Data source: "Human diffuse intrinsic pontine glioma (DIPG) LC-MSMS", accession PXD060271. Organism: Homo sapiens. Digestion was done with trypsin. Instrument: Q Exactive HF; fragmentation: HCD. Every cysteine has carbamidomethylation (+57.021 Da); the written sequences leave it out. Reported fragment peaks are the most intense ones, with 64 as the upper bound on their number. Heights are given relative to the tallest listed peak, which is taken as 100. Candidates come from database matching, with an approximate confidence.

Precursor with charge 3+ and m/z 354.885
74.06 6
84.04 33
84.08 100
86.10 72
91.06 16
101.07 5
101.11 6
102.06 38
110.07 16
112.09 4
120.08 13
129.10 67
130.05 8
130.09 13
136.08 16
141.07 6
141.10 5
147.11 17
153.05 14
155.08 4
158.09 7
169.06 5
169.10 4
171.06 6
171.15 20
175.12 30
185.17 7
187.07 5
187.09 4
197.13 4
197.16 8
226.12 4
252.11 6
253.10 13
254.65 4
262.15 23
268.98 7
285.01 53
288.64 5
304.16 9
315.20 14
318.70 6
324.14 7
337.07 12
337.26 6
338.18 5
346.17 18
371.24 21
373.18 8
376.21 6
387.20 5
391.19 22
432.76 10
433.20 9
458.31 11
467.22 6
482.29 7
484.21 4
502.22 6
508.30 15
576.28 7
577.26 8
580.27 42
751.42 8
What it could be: {"VVIDKHPVR": 0.99}
PTMs: none
Elemental formula: C48H83N15O12
Calculated monoisotopic mass: 1061.6346 Da
Intensity explained: 35%
Backbone bonds with an ion: 7 of 8
From protein: CTD nuclear envelope phosphatase 1 (CTDNEP1, O95476)
Protein positions: 97-105
Protein's organism: Homo sapiens
Precursor neutral mass: 1061.633 Da
Fragment annotation:
  84.08 Imm-K-NH3
  86.10 Imm-L/I
  175.12 y1
  371.24 y3
  171.15 a2
  110.07 Imm-H
  508.30 y4
  432.76 y7^2
  751.42 y6
  158.09 y1-NH3
  482.29 y8^2
  318.70 y5^2
  376.21 y6^2
  101.11 Imm-K
  254.65 y4^2
  112.09 Imm-R-NH3